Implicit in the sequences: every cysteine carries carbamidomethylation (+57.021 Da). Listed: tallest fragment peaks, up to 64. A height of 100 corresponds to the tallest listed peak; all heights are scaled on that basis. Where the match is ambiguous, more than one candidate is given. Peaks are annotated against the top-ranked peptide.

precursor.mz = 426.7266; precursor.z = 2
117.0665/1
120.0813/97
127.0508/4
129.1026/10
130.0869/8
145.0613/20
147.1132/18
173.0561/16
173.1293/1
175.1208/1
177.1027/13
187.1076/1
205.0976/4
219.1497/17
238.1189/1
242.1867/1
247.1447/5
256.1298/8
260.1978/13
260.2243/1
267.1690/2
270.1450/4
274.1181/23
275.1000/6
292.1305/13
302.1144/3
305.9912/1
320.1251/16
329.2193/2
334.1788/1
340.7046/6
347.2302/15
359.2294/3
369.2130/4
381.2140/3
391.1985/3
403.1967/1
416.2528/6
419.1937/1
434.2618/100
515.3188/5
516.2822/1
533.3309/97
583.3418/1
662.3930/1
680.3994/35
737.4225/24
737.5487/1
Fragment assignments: y1 +K = 147.1132; y2 +L = 260.1978; y3 +S = 347.2302; y4 +S = 434.2618; y5 +V = 533.3309; y5^2 = 267.1690; y6 +F = 680.3994; y6^2 = 340.7046; y7 +G = 737.4225; y7^2 = 369.2130; b2 +DG = 173.0561; b3 +F = 320.1251; b4 +V = 419.1937; y1-18 = 129.1026; y1-17 = 130.0869; y2-18 = 242.1867; y3-18 = 329.2193; y4-18 = 416.2528; y5-18 = 515.3188; y6-18 = 662.3930; b3-18 = 302.1144; a2 = 145.0613; a3 = 292.1305; a4 = 391.1985; internal GF-28 = 177.1027; internal VS = 187.1076; internal GF = 205.0976; internal FV-28 = 219.1497; internal FV = 247.1447; internal FVS = 334.1788; immonium F = 120.0813
Putative peptide: DGFVSSLK
Assignment confidence: very strong, 99%
Calculated monoisotopic mass: 851.4389 Da
Mass error: -0.3 ppm
Backbone bonds with an ion: 7 of 7
From protein: Decapping and exoribonuclease protein (DXO, O77932)
Location: 297-304
Organism: Homo sapiens
Residues the ladder does not order: none

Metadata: The biological material was derived from Homo sapiens. Dissociation method: HCD.